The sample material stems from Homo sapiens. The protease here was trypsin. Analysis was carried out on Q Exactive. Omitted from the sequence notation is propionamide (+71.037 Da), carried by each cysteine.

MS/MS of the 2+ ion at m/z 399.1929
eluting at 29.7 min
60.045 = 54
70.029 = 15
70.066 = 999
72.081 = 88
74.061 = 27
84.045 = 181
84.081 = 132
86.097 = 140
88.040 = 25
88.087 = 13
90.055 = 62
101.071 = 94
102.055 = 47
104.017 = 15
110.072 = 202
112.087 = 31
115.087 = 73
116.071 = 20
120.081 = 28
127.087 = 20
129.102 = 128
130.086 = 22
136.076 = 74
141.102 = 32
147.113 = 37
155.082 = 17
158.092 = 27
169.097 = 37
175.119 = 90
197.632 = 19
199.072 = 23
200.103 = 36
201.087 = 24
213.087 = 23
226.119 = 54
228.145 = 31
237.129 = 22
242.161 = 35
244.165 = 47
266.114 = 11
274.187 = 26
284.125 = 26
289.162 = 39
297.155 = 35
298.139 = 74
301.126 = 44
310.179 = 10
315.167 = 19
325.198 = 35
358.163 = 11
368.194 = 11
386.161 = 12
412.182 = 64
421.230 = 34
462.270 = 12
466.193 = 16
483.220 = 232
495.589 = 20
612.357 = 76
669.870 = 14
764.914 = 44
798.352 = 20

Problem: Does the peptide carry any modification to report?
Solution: None to report.

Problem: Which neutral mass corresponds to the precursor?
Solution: The expression (m/z − 1.00728) × 2 evaluates to 796.371 Da.

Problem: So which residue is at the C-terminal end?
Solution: The residue is alanine (A).

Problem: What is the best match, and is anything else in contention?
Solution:
* DPAQAPQA: 99%

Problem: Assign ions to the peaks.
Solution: {"y1": 90.055, "y3": 315.167, "b2": 213.087, "b3": 284.125, "b4": 412.182, "b5": 483.220, "y2-18": 200.103, "y2-17": 201.087, "y3-18": 297.155, "y3-17": 298.139, "y4-18": 368.194, "b3-18": 266.114, "b5-17": 466.193, "a1": 88.040, "internal-PA-28": 141.102, "internal-PA": 169.097, "internal-PQ": 226.119, "P immonium": 70.066, "Q-17 immonium": 84.045, "Q immonium": 101.071}

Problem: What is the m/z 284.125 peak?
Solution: The ion b3 gives the peak at m/z 284.125; it corresponds to the first 3 residues (DPA), charge 1+.